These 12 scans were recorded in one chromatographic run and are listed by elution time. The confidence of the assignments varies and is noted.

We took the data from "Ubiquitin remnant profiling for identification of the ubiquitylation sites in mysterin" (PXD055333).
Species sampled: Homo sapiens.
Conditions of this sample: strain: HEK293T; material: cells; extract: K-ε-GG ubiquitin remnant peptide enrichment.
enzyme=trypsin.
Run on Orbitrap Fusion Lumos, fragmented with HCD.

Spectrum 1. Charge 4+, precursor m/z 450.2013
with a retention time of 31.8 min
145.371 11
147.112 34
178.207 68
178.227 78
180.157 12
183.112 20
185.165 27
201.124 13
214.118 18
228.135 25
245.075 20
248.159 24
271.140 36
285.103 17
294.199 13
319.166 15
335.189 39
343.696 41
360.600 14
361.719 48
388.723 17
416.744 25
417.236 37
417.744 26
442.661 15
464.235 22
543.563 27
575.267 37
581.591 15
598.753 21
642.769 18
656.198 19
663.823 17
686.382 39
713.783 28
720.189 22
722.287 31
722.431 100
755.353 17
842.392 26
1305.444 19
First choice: M[+15.9949]HC[+57.0215]C[+57.0215]DEVQPK[+114.0429]HVK (0.85)
Matched peaks: y5 (722.431), y5^2 (361.719), y6-NH3^2 (417.236), y1 (147.112), b5 (720.189), b2 (285.103), b5^2 (360.600)

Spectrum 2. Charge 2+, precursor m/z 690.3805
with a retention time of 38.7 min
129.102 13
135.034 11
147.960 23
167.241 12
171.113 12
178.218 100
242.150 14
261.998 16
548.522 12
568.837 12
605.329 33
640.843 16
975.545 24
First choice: VAAYDK[+114.0429]LEKTK (0.45); alternatively VAAYDKLEK[+114.0429]TK (0.40)
Positional isomers that this scan does not fully resolve.
Matched peaks for the leading candidate: y9^2 (605.329), y7 (975.545), y10^2 (640.843), b3 (242.150), y1-H2O (129.102), b2 (171.113)

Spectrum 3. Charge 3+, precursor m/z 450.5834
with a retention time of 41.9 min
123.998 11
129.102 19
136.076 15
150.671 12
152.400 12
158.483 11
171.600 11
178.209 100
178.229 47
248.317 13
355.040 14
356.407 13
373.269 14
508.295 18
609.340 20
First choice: KK[+114.0429]PC[+57.0215]ITYGLR (0.35); alternatively K[+114.0429]KPC[+57.0215]ITYGLR (0.25)
Positional isomers that this scan does not fully resolve.
Matched peaks for the leading candidate: y5 (609.340), y4 (508.295), Y immonium (136.076)

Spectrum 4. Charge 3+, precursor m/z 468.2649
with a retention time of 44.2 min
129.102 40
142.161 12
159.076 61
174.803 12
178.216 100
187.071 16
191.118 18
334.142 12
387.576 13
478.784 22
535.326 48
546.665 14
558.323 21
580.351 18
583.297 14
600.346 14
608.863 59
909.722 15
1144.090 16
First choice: DAFLK[+114.0429]RPISNK (0.90)
Matched peaks: a2 (159.076), y9^2 (608.863), y8^2 (535.326), y1-H2O (129.102), y7^2 (478.784), y5 (558.323), b2 (187.071), y9-NH3^2 (600.346), b3 (334.142)

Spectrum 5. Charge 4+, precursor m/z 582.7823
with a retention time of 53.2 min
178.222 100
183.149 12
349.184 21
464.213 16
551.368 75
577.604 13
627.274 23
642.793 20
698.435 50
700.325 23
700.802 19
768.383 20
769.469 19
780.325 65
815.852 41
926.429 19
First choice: RPLLAFAC[+57.0215]DDKDGK[+114.0429]YDSSR (0.85)
Matched peaks: b5 (551.368), y12^2 (780.325), b6 (698.435), y13^2 (815.852), y5 (627.274), y3 (349.184), y10^2 (642.793), b7 (769.469), y7 (926.429), y4 (464.213)

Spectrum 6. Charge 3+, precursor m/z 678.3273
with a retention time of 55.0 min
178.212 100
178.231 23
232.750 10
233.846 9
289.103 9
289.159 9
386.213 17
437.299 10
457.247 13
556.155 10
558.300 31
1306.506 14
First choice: NPIDHVSFYC[+57.0215]K[+114.0429]TAPNR (0.90)
Matched peaks: y5 (558.300), y3 (386.213), y4 (457.247), y2 (289.159)

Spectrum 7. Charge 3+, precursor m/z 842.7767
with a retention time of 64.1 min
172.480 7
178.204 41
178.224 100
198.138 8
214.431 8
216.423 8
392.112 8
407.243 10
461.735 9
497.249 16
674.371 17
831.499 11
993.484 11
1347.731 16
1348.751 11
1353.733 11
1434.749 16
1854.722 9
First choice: LGHVVMGNNAVSPYQQVIEK[+114.0429]TK (0.85)
Matched peaks: y10^2 (674.371), y10 (1347.731), b10^2 (497.249), y11 (1434.749), b10 (993.484), y6 (831.499), b4 (407.243), b9^2 (461.735)

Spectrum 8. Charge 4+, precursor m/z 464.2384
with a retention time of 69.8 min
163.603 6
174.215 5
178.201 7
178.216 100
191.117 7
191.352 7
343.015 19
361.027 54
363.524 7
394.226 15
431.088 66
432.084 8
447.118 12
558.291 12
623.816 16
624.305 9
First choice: AFFK[+114.0429]MDNVLIDDRR (0.60)
Matched peaks: y10^2 (623.816), y6^2 (394.226), y9^2 (558.291), a2 (191.117)

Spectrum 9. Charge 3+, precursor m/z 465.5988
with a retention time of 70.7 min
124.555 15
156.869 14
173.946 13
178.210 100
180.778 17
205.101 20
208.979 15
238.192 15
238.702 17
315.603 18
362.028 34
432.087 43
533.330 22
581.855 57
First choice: MTPPIK[+114.0429]DLLPR (0.60)
Matched peaks: y9^2 (581.855), y8^2 (533.330), a2 (205.101)

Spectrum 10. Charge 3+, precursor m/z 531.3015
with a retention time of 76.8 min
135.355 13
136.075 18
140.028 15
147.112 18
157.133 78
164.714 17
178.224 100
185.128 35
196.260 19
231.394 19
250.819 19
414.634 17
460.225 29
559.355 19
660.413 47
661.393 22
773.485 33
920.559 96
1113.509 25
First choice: AIMDAGIFITK[+114.0429]AVK (0.90)
Matched peaks: y7 (920.559), a2 (157.133), b2 (185.128), y6 (773.485), y4 (559.355), y1 (147.112)

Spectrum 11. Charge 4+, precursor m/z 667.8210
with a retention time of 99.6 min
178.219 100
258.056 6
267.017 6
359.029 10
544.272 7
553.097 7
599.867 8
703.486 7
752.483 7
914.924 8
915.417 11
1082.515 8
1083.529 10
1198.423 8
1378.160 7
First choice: FSYK[+114.0429]SITTDDWKDFLYSYFK (0.50); alternatively FSYKSITTDDWK[+114.0429]DFLYSYFK (0.10)
Positional isomers that this scan does not fully resolve.
Matched peaks for the leading candidate: y8 (1082.515), y14^2 (914.924), y4 (544.272)

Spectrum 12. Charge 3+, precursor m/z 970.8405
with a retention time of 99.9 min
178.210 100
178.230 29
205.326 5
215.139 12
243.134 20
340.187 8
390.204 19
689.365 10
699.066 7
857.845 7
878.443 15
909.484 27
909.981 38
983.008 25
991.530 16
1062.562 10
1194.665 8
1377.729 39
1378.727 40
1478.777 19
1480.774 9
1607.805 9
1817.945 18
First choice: ELFVQSEIFPLETPAFAIK[+114.0429]EQGFR (0.90)
Matched peaks: y11+i (1378.727), y11 (1377.729), y15^2+i (909.981), y15^2 (909.484), y16^2 (983.008), b2 (243.134), b3 (390.204), y12 (1478.777), y15 (1817.945), y7 (991.530), y6 (878.443), a2 (215.139), y11^2 (689.365), y8 (1062.562), y13 (1607.805), int PLE (340.187)